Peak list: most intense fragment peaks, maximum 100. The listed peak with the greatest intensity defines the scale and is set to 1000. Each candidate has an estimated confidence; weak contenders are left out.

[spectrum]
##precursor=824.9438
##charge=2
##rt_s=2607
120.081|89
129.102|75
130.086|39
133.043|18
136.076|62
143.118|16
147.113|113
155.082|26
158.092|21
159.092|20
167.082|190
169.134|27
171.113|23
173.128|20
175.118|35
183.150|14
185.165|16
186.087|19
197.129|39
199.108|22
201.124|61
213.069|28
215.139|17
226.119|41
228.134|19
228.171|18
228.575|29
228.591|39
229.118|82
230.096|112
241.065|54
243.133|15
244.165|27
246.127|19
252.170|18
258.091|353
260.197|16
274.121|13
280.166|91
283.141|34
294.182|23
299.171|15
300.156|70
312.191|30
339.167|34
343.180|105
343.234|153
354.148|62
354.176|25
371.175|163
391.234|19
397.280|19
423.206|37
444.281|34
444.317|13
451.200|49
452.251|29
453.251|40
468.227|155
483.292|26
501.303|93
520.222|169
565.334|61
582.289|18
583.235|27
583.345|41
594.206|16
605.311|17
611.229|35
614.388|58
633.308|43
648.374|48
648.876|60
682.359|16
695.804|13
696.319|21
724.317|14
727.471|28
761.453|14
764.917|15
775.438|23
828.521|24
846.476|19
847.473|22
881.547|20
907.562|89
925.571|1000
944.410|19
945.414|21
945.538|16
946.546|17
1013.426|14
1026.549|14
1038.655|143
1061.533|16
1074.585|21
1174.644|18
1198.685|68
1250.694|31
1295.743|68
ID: C[+39.9949]PLPC[+57.0215]IPTLIGTPVK
Confidence in the match: 75%
Alternatives: something else (confidence 25%)
Assignments: [(147.113, "y1"), (343.234, "y3"), (444.281, "y4"), (501.303, "y5"), (614.388, "y6"), (727.471, "y7"), (828.521, "y8"), (925.571, "y9"), (1038.655, "y10"), (1198.685, "y11"), (1295.743, "y12"), (648.374, "y12++"), (241.065, "b2"), (354.148, "b3"), (451.200, "b4"), (611.229, "b5"), (724.317, "b6"), (129.102, "y1-H2O"), (130.086, "y1-NH3"), (228.171, "y2-H2O"), (483.292, "y5-H2O"), (907.562, "y9-H2O"), (213.069, "a2"), (423.206, "a4"), (583.235, "a5"), (696.319, "a6"), (143.118, "internal-IG-CO"), (169.134, "internal-PV-CO"), (171.113, "internal-IG"), (197.129, "internal-PV"), (199.108, "internal-PT"), (215.139, "internal-TL"), (230.096, "internal-PC[+57.0215]-CO"), (246.127, "internal-C[+57.0215]I-CO"), (258.091, "internal-PC[+57.0215]"), (274.121, "internal-C[+57.0215]I"), (294.182, "internal-IPT-H2O"), (312.191, "internal-IPT"), (371.175, "internal-LPC[+57.0215]"), (468.227, "internal-PLPC[+57.0215]"), (583.345, "internal-PTLIGT"), (682.359, "internal-PC[+57.0215]IPTL"), (133.043, "immonium C(cam)"), (648.876, "y12++ M+1")]

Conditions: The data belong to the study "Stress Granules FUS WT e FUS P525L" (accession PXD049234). Sample species: Homo sapiens. Sample conditions: material: stress granule immunoprecipitate; genotype: FUS P525L; treatment: anti-GFP pull-down (GFP-G3BP1); stress: sodium arsenite 0.5 mM. Enzyme: trypsin. Data were collected with HCD fragmentation on Orbitrap Exploris 480.